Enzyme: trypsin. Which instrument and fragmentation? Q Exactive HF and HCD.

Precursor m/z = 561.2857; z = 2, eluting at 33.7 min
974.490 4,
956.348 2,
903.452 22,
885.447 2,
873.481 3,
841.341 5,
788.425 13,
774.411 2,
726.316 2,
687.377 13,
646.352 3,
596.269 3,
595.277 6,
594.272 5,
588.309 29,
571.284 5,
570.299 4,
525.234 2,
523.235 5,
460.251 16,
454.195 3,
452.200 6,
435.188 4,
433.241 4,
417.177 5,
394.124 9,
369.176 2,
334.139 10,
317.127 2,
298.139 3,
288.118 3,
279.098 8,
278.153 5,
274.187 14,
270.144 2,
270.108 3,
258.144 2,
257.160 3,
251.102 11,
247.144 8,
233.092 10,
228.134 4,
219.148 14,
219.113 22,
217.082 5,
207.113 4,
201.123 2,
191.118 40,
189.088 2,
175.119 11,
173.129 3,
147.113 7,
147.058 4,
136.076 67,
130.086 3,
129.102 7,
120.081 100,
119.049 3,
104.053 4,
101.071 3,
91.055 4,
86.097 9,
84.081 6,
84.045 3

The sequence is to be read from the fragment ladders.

For the precursor at m/z 561.2857 in charge state 2+, the neutral mass is 1120.557 Da.

From the C-terminus, the y series, with water plus one proton (19.018) as its origin:
y1 175.119: +156.101 = R
y2 274.187: +99.068 = V
y(n) 460.251: +186.064 = a gap that may be W, or A + D, or E + G (this step gives no order)
y(n) 588.309: +128.058 = Q
y(n) 687.377: +99.068 = V
y(n) 788.425: +101.048 = T
y(n) 903.452: +115.027 = D
y(n) 974.490: +71.038 = A
Intact peptide (MH+) less the final y ion: 147.07 = F

b ladder, read from the N-terminal end, beginning with a proton (1.007):
b2 219.113: +218.106 = a gap that may be A + F (this step gives no order)
b3 334.139: +115.026 = D
b4 435.188: +101.049 = T

Reading, N- to C-terminus: FADTVQ[186.064 Da]VR (unresolved stretches are given as masses).

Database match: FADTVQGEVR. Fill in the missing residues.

GE weighs 186.064, for the gap of 186.064.
Whole peptide: calculated 1120.551 Da, measured 1120.557.

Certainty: 90%
Peak labels: y_1 at 175.119, y_2 at 274.187, y_4 at 460.251, y_5 at 588.309, y_6 at 687.377, y_7 at 788.425, y_8 at 903.452, y_9 at 974.490, b_2 at 219.113, b_3 at 334.139, b_4 at 435.188, y_2-NH3 at 257.160, y_5-H2O at 570.299, y_5-NH3 at 571.284, y_8-H2O at 885.447, b_4-H2O at 417.177, a_2 at 191.118, int(TV-CO) at 173.129, int(DT-CO) at 189.088, int(TV) at 201.123, int(DT) at 217.082, int(VQ) at 228.134, int(ADT-H2O) at 270.108, int(ADT) at 288.118, imm. E-H2O at 84.045, imm. Q at 101.071, imm. F at 120.081